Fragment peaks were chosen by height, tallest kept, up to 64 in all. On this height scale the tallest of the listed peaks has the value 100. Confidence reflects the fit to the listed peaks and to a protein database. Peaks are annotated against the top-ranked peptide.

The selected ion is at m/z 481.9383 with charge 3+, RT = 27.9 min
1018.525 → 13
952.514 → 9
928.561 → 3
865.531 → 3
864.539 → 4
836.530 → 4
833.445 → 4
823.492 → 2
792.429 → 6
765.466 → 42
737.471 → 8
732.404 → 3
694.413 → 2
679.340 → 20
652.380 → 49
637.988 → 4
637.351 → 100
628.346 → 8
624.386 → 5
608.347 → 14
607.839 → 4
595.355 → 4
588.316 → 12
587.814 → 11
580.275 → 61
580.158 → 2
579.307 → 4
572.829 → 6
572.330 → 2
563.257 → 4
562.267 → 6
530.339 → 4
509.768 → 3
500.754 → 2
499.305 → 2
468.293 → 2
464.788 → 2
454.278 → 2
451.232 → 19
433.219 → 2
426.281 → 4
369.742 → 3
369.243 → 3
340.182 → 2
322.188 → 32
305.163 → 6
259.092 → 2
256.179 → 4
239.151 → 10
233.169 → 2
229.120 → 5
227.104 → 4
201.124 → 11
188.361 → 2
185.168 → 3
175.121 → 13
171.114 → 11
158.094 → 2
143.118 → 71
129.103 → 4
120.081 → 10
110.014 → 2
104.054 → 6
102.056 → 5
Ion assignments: 175.121 = y1 +R, 322.188 = y2 +F, 451.232 = y3 +E, 580.275 = y4 +E, 679.340 = y5 +V, 792.429 = y6 +L, 1018.525 = y8 +PE, 509.768 = y8^2, 587.814 = y9^2 +R, 637.351 = y10^2 +V, 171.114 = b2 +GI, 426.281 = b4 +VR, 652.380 = b6 +PE, 765.466 = b7 +L, 864.539 = b8 +V, 158.094 = y1-NH3, 305.163 = y2-NH3, 433.219 = y3-H2O, 562.267 = y4-H2O, 579.307 = y9-NH3^2, 628.346 = y10-H2O^2, 143.118 = a2, 624.386 = a6, 737.471 = a7, 201.124 = internal-VE-CO, 227.104 = internal-PE, 229.120 = internal-VE, 256.179 = internal-VR, 259.092 = internal-EE, 102.056 = imm(E), 120.081 = imm(F), 588.316 = y9^2 iso1
Rank 1: GIVRPELVEEFR
Match probability: 99%
Runners-up: none in contention
Mods: none; Error: +3.4 ppm; Matched intensity: 82%; Cleavages seen: 9 of 11; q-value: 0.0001; Protein: Radical SAM core domain-containing protein (SAMN02745219_00865, A0A1M6D8U2); Location: 376-387; Residues the ladder does not order: G1-I2, P5-E6

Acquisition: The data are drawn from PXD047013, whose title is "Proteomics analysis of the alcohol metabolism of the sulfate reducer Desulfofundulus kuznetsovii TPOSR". This one is from Desulfofundulus sp. TPOSR. The sample: strain: TPOSR (DSM 110707); genome: GCF_011393055.1; material: cells; treatment: lactate (20 mM) as electron donor; time: mid-exponential phase. Proteolysis: trypsin. The instrument was Orbitrap Exploris 480, and the fragmentation method was HCD.